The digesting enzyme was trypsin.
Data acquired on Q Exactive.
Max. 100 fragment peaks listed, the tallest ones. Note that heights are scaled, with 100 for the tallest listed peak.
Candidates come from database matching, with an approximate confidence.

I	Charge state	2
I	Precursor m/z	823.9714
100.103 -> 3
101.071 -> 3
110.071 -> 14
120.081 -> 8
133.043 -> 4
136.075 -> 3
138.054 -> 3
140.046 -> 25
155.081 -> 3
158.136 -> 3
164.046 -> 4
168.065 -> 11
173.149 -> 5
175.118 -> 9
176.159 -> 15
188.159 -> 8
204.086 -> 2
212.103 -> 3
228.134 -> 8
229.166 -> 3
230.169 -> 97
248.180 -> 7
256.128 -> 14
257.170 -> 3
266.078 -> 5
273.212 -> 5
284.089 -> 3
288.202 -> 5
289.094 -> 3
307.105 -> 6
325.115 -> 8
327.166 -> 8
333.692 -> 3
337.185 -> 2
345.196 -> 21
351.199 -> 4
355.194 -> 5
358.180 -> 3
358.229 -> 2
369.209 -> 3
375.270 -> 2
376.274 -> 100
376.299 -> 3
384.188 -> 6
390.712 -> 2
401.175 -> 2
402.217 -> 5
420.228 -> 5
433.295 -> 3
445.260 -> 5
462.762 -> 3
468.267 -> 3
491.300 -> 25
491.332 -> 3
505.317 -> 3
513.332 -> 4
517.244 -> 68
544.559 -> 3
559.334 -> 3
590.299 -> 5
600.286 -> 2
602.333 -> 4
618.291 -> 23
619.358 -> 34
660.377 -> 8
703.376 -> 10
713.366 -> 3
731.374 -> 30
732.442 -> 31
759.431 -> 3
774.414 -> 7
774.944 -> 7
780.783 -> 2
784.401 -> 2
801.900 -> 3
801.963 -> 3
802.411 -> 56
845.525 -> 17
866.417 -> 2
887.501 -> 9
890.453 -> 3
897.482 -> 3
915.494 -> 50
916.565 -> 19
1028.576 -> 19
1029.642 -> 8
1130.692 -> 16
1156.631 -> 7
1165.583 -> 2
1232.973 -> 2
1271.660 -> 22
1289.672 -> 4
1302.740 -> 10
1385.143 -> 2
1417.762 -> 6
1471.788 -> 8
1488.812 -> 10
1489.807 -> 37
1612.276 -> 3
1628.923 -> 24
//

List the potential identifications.
(+229.16)-DGDTLAIIQDK(+229.16) (confidence 99%)

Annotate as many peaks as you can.
376.274: y1, 230.169: whole tag, 517.244: b3, 802.411: b6, 915.494: b7, 619.358: y3, 732.442: y4, 731.374: b5, 491.300: y2, 618.291: b4, 1271.660: b10, 345.196: b1, 1028.576: b8, 916.565: y6, 845.525: y5, 1130.692: y8, 703.376: a5, 1302.740: y10, 887.501: a7, 1029.642: y7, 774.414: a6, 1156.631: b9, 590.299: a4, 402.217: b2, 602.333: y3-NH3, 897.482: b7-H2O, 101.071: imm Q, 713.366: b5-H2O, 784.401: b6-H2O

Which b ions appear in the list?
b1, b2, b3, b4, b5, b6, b7, b8, b9 and b10.